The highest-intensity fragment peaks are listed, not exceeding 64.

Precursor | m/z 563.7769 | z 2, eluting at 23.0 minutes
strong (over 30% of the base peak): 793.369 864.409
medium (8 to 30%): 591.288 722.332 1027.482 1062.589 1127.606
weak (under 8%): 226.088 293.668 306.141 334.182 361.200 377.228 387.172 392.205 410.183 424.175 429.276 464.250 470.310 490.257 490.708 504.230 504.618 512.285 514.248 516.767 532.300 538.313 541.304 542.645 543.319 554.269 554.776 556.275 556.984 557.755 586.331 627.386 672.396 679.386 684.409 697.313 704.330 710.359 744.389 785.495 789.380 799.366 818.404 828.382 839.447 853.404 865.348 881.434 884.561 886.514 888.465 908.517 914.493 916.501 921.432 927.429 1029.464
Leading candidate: VYAAMTEWR [99%]
Formula: C51H75N13O14S
Neutral mass: 1125.539 Da
Stretches of unproven order: T6-E7, W8-R9
Fragment assignments: 334.18 [b3]; 361.20 [y2]; 554.78 [parent-H2O++]; 591.29 [y4]; 704.33 [y5-H2O]; 722.33 [y5]; 793.37 [y6]; 864.41 [y7]; 1027.48 [y8]

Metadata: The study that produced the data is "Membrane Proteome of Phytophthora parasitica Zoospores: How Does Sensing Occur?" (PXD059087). Sample from Phytophthora nicotianae. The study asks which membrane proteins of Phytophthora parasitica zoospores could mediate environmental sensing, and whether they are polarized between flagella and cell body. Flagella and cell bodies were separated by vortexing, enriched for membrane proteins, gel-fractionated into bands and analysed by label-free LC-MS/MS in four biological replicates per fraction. The sample: material: zoospore flagella membrane fraction; time: zoospore stage; medium: V8 liquid medium, then 2% water agar for 7 days, zoospores released in water; extract: membrane-enriched (Mem-PER), SDS-PAGE gel band in-gel tryptic digest. The protease used was trypsin. The mass spectrometer used for acquisition was timsTOF Pro.